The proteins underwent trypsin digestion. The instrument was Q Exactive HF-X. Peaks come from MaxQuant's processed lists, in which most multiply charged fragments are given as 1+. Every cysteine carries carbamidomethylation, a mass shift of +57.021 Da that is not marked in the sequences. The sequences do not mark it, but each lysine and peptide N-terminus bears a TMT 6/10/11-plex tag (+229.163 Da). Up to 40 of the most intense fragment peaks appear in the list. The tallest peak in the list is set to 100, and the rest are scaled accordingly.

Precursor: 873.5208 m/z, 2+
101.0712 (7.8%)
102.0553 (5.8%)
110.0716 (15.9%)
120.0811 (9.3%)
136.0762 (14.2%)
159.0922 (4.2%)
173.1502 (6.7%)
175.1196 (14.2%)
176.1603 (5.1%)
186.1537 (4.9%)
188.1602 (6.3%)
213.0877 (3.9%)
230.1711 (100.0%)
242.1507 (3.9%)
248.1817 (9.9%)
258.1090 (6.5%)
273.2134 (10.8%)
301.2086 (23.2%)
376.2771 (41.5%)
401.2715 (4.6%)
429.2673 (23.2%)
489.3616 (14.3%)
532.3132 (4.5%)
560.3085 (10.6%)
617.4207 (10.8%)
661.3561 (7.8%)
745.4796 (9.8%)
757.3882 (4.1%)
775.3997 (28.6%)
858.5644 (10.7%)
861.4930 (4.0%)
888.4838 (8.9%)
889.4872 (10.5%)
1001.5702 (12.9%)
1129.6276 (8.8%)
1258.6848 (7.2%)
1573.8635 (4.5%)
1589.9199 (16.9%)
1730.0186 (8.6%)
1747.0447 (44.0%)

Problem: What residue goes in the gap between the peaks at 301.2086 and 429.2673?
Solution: The gap is 128.0587, which matches glutamine (Q), residue mass 128.0586.

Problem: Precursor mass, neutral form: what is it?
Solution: Mass (neutral) 1745.027 Da, computed as (m/z − 1.00728) × 2.

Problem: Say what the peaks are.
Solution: 376.2771: y1+; 489.3616: y2+; 617.4207: y3+; 745.4796: y4+; 858.5644: y5+; 301.2086: b1+; 429.2673: b2+; 560.3085: b3+; 661.3561: b4+; 775.3997: b5+; 888.4838: b6+; 1001.5702: b7+; 1129.6276: b8+; 757.3882: b5-H2O+; 273.2134: a1+; 401.2715: a2+; 532.3132: a3+; 242.1507: int LQ; 101.0712: imm Q; 230.1711: intact tag

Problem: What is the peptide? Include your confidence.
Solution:
  AQMTNILQQIK | 99%

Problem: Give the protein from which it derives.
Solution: RING finger protein 214 (RNF214, Q8ND24), residues 572 to 582.